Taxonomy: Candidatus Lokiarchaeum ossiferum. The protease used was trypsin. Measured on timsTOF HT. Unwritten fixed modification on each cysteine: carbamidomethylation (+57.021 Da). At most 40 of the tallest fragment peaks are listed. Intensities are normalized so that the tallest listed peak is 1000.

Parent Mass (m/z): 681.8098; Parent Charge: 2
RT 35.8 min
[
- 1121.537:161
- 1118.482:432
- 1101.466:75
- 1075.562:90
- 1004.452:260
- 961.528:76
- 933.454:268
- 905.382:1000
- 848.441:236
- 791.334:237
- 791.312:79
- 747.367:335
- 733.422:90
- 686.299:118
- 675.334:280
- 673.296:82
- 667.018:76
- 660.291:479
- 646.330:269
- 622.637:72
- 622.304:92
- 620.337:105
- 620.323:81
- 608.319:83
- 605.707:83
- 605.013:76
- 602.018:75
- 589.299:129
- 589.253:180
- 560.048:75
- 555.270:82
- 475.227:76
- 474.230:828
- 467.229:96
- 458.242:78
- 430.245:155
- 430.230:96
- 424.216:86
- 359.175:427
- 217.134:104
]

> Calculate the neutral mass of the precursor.
Neutral mass: 1361.605 Da; formula: (m/z − 1.00728) × 2.

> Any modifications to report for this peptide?
Modifications to report: none.

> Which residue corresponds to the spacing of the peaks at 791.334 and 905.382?
Spacing 114.048 -> asparagine (N), residue mass 114.043.

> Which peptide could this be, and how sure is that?
MINVNMADPSDR
Est. probability: 99%

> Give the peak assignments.
ion	m/z
y4	474.230
y5	589.253
y6	660.291
y7	791.334
y8	905.382
y9	1004.452
y10	1118.482
b3	359.175
b4	458.242
y10-NH3	1101.466
b5-NH3	555.270
b6-NH3	686.299
a2	217.134
a4	430.245
parent-NH3++	673.296

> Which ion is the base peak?
m/z 905.382 corresponds to y8, i.e. the last 8 residues (NMADPSDR), charge 1+.

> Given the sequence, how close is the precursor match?
Referenced to the computed m/z of 681.8107, the error is -1.3 ppm.

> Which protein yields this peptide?
Protein translocase subunit SecY (NEF87_003013, A0ABY6HTP8), residues 100 to 111.

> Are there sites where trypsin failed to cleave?
No.